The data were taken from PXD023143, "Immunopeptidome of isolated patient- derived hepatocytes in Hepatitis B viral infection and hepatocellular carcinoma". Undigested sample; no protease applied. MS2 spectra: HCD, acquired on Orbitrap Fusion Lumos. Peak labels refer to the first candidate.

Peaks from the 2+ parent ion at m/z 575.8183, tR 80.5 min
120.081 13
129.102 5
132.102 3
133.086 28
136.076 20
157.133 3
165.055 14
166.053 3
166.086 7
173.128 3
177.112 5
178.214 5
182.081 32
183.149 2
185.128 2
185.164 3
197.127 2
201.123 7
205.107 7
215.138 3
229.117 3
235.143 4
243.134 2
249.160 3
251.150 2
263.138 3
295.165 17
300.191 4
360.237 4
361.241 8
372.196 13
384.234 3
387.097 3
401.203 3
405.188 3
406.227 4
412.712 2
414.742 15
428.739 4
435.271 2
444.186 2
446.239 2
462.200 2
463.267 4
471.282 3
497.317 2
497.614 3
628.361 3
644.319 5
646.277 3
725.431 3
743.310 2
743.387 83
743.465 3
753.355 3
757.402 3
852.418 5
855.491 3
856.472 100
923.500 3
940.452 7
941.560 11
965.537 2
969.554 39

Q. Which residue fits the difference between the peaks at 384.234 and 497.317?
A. That is a gap of 113.083, so it matches leucine or isoleucine (L/I) (residue mass 113.084).

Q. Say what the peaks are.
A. 182.081 y1 +Y, 295.165 y2 +L, 923.500 y7, 384.234 b3 +VQR, 497.317 b4 +L, 249.160 b4++, 628.361 b5 +M, 743.387 b6 +D, 372.196 b6++, 856.472 b7 +I, 428.739 b7++, 969.554 b8 +L, 941.560 a8, 201.123 internal-DI-CO, 229.117 internal-DI, 136.076 imm Y

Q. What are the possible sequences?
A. VQRLMDILY, probability 99%

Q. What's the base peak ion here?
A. You are looking at b7 at m/z 856.472, which corresponds to the first 7 residues (VQRLMDI), charge 1+.